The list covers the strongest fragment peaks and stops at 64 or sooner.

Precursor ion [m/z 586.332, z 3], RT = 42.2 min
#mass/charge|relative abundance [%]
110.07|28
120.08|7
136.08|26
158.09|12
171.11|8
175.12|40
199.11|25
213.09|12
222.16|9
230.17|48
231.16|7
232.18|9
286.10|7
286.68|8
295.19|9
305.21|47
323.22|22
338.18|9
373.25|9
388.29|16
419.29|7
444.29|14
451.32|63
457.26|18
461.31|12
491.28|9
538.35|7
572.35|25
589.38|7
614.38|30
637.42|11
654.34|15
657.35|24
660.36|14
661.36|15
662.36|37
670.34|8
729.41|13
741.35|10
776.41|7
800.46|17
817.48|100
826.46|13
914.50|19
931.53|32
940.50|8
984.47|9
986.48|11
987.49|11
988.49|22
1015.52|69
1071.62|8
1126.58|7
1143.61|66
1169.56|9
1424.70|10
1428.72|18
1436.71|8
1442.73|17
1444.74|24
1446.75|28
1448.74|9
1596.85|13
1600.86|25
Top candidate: [+304.2071]-RQIDNPDYK[+304.2071]
ID confidence: secure
PTMs: a TMTpro tag on the N-terminus and a TMTpro tag on K9
Monoisotopic mass: 1755.9765 Da
Explained intensity: 41%
Cleavages seen: 7 of 8
From protein: Calreticulin (Calr, P14211)
Protein's organism: Mus musculus
Neutral mass: 1755.974 Da
Peak assignments: [(451.32, "y1+"), (614.38, "y2+"), (729.41, "y3+"), (826.46, "y4+"), (940.50, "y5+"), (461.31, "b1+"), (231.16, "b1++"), (589.38, "b2+"), (817.48, "b4+"), (931.53, "b5+"), (1143.61, "b7+"), (572.35, "b2-NH3+"), (286.68, "b2-NH3++"), (800.46, "b4-NH3+"), (914.50, "b5-NH3+"), (457.26, "b5-H2O++"), (1126.58, "b7-NH3+"), (136.08, "Imm-Y"), (305.21, "cleaved tag")]

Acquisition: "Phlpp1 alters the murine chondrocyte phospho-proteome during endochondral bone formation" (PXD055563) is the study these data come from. Organism: Mus musculus. Conditions of this sample: material: chondrocytes; extract: total protein (unenriched); fraction: 01. Proteins were digested with trypsin. Run on Orbitrap Fusion Lumos.